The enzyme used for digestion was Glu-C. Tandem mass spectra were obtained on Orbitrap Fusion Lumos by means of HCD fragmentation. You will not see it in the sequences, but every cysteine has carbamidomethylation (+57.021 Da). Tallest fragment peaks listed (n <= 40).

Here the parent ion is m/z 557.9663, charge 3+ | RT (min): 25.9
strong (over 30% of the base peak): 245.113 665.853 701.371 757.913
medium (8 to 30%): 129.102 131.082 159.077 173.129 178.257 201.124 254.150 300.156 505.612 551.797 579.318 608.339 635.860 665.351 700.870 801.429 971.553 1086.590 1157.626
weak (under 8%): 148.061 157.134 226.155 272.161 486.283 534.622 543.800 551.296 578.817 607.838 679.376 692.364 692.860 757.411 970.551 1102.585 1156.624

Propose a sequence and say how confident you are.
ASLADIMAKRNQKPE
Estimated confidence: 0.99

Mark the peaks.
a2 = 131.082; y1 = 148.061; b2 = 159.077; y2 = 245.113; b3-18 = 254.150; b3 = 272.161; int. LAD = 300.156; y9^2 = 551.296; y10^2 = 607.838; y11^2 = 665.351; y12^2 = 700.870; y13^2 = 757.411; y8 = 970.551

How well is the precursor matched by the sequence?
-0.2 ppm, based on a calculated m/z of 557.9664.

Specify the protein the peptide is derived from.
Large ribosomal subunit protein eL24 (RPL24, P83731), residues 85 to 99.

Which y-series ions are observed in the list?
y1, y2, y8, y9, y10, y11, y12 and y13.

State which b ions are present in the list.
b2 and b3.